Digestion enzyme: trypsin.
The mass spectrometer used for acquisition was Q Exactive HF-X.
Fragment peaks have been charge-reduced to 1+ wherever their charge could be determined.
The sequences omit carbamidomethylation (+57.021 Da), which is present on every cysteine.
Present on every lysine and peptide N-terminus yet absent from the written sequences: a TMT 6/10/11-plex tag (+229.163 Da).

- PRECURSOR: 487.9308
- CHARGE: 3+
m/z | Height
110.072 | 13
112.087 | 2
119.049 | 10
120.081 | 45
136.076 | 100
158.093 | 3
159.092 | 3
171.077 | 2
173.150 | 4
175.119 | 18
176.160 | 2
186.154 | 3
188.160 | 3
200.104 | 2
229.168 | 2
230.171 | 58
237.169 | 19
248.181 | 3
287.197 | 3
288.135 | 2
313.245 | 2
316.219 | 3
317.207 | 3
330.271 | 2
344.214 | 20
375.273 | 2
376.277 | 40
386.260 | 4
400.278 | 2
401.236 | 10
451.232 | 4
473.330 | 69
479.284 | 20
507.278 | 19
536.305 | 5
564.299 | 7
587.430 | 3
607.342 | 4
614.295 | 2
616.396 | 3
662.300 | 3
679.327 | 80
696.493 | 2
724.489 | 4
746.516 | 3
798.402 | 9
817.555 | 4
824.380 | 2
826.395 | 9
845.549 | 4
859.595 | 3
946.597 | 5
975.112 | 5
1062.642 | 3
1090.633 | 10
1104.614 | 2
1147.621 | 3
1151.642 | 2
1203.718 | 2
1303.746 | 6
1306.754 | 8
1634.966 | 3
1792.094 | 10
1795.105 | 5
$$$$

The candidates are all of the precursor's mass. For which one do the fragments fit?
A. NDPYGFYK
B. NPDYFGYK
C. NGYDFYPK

C, sequence NGYDFYPK. Count of matched b and y ions: 2 for A, 2 for B and 8 for C.

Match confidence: near certain
Peak identities: imm(F) = 120.081, imm(Y) = 136.076, tag ion = 230.171, y(2)++ = 237.169, a(1) = 316.219, b(1) = 344.214, y(1) = 376.277, b(2) = 401.236, y(2) = 473.330, a(3) = 536.305, b(3) = 564.299, b(4)-NH3 = 662.300, b(4) = 679.327, a(5) = 798.402, b(5) = 826.395